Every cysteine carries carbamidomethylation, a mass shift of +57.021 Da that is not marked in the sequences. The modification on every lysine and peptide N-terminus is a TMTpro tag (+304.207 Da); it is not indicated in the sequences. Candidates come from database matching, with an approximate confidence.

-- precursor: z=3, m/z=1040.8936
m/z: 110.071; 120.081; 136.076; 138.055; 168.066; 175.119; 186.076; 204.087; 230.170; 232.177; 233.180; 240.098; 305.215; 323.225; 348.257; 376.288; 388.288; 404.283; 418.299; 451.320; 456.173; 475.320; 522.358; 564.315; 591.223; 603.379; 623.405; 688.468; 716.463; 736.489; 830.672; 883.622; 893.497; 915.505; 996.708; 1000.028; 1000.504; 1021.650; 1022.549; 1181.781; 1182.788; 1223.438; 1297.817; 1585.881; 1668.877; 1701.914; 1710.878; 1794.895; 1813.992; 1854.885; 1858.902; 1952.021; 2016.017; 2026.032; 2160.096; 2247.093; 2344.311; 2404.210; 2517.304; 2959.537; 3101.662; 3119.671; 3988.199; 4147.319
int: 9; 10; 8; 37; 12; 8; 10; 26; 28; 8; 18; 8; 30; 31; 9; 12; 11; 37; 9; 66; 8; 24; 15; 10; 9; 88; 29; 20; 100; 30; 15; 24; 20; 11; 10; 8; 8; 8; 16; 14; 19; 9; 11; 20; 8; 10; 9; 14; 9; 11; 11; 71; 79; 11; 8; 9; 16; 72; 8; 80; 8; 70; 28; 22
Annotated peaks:
y1 451.320
y2 883.622
y3 996.708
y4 1182.788
y5 1297.817
y8 1701.914
b1 404.283
b2 475.320
b3 603.379
b4 716.463
a1 376.288
a4 688.468
internal PFCGE 591.223
F immonium 120.081
whole tag 305.215
Candidate sequences:
#1 VAQIPFCGEIDCEDWIKK - firm, 99%
Chemical formula: C122[13C]21H225N27[15N]6O39S2
Precursor mass error: -0.5 ppm
Backbone bonds with an ion: 10 of 17
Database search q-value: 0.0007

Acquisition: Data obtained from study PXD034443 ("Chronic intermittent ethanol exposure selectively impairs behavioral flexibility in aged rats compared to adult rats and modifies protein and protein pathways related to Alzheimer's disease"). The sample originates from Rattus norvegicus. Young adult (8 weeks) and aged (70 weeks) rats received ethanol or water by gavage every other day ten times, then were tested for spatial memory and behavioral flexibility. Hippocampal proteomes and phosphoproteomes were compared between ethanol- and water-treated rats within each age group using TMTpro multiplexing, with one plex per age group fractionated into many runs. Cleavage enzyme: trypsin. The peptides were measured on Q Exactive HF.